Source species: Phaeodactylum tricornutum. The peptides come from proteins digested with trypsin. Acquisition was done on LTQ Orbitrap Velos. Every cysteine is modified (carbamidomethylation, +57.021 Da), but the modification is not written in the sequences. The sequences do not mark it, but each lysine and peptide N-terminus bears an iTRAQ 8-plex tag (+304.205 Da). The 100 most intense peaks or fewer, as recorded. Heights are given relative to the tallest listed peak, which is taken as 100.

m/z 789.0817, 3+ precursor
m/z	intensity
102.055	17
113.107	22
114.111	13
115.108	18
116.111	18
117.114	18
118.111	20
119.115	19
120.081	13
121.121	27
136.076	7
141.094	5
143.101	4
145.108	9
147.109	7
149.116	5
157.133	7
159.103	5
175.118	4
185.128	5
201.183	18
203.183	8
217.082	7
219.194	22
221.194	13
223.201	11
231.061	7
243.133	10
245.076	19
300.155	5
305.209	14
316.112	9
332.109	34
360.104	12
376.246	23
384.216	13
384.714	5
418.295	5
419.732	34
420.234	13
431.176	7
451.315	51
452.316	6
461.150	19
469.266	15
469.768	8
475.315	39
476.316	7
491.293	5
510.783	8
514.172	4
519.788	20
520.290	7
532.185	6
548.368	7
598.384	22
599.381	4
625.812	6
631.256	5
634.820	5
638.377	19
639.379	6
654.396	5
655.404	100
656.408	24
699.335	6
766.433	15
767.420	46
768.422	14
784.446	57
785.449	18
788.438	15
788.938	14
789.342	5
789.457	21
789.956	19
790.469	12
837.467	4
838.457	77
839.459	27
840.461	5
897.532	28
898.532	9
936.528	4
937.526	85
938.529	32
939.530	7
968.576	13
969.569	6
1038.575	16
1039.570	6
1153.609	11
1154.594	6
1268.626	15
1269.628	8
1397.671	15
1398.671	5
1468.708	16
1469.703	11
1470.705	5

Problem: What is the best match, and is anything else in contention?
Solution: AVYEAVTDDEALEGFK
Certainty: 0.99

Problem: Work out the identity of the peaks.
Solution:
655.40	y3
937.53	b6
838.46	b5
784.45	y4
451.32	y1
767.42	b4
475.32	b2
332.11	int(TDD)
938.53	b6 iso1
897.53	y5
839.46	b5 iso1
121.12	reporter ion
656.41	y3 iso1
376.25	b1
113.11	reporter ion
598.38	y2
118.11	reporter ion
638.38	b3
245.08	int(DE)
119.12	reporter ion
461.15	int(TDDE)
785.45	y4 iso1
117.11	reporter ion
116.11	reporter ion
115.11	reporter ion
102.06	imm(E)
1468.71	b11
1038.58	b7
1397.67	b10
1268.63	b9
766.43	y4-H2O
768.42	b4 iso1
305.21	tag ion
384.22	y4-NH3^2+
114.11	reporter ion
968.58	y6
360.10	int(DDE)
1469.70	b11 iso1
1153.61	b8
243.13	int(LE)
316.11	int(DEA)
898.53	y5 iso1
1269.63	b9 iso1
431.18	int(VTDD)
157.13	int(AL-CO)
476.32	b2 iso1
136.08	imm(Y)
217.08	int(TD)
231.06	int(DD)
939.53	b6 iso2
639.38	b3 iso1
452.32	y1 iso1
1039.57	b7 iso1
1398.67	b10 iso1
1470.71	b11 iso2
840.46	b5 iso2
185.13	int(AL)
384.71	y4-NH3^2+ iso1
300.16	int(EAV)

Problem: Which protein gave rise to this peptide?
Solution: tryptophan synthase (PTTT1_LOCUS4476, A0A8J9X0N1), residues 335 to 350.

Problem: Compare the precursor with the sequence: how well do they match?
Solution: The error is -3.3 ppm, given a calculated m/z of 789.0843.

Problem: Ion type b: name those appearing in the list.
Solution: b1, b2, b3, b4, b5, b6, b7, b8, b9, b10 and b11.